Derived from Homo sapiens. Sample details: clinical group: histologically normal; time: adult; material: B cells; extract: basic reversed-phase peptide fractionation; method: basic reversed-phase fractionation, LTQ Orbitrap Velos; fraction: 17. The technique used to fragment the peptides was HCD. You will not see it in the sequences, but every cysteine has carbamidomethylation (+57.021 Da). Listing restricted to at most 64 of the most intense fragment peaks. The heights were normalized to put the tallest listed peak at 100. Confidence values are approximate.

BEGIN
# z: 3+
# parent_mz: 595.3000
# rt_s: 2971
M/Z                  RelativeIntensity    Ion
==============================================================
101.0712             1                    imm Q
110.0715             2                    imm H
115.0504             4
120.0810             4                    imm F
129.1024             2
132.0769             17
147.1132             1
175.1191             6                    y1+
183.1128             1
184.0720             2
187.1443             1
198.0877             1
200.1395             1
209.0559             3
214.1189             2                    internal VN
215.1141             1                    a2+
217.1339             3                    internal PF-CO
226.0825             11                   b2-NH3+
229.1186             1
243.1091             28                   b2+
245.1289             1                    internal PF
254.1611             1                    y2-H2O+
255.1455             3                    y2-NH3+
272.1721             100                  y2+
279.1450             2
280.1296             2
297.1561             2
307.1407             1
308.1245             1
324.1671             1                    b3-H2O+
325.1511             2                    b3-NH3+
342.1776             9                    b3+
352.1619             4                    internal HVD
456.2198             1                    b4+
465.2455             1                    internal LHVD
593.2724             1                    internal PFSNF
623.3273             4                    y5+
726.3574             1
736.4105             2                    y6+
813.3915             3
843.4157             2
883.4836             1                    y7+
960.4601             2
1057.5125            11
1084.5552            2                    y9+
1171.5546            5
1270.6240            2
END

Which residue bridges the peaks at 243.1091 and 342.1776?
The observed gap, 99.0685, agrees with the residue mass of valine (V), 99.0684.

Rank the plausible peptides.
NQVNPFSNFLHVDPR
Confidence: secure, 99%

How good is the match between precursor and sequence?
With a calculated m/z of 595.3007, the error comes to -1.1 ppm.

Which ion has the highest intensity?
Peak m/z 272.1721 -> y2+: the last 2 residues (PR), charge 1+.

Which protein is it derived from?
Lamina-associated polypeptide 2, isoforms beta/gamma (TMPO, P42167), residues 437 to 451.

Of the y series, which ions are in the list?
y1, y2, y5, y6, y7 and y9.